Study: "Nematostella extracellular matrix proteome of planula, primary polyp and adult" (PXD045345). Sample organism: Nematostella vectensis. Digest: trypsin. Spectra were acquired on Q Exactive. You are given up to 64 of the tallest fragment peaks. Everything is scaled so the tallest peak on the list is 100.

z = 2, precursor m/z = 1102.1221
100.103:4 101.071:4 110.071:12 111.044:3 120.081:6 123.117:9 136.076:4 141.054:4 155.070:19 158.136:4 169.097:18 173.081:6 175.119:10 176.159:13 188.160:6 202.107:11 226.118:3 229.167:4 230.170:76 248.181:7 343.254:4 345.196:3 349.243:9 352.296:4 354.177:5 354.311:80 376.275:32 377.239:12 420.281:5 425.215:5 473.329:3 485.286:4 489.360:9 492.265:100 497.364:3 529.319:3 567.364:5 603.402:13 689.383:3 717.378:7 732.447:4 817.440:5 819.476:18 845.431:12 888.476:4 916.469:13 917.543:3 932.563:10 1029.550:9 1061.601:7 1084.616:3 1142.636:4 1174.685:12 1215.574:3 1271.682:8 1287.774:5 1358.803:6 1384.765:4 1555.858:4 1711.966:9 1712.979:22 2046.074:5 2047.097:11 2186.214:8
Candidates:
  (+229.16)-FDPQQAILEISENLK(+229.16) (0.99)
Elemental formula: C94[13C]8H165N21[15N]2O30; Share of listed intensity explained: 57%; Backbone bonds with an ion: 13 of 14; Measured neutral mass: 2202.230 Da; Stretches of unproven order: P3-Q4
Matched peaks:
376.275  y1+
489.360  y2+
603.402  y3+
732.447  y4+
819.476  y5+
932.563  y6+
1061.601  y7+
1174.685  y8+
1287.774  y9+
1358.803  y10+
1711.966  y13+
377.239  b1+
492.265  b2+
717.378  b4+
845.431  b5+
916.469  b6+
1029.550  b7+
1142.636  b8+
1271.682  b9+
1384.765  b10+
349.243  a1+
689.383  a4+
817.440  a5+
888.476  a6+
226.118  PQ internal
354.177  PQQ internal
425.215  PQQA internal
101.071  imm. Q
120.081  imm. F
230.170  tag ion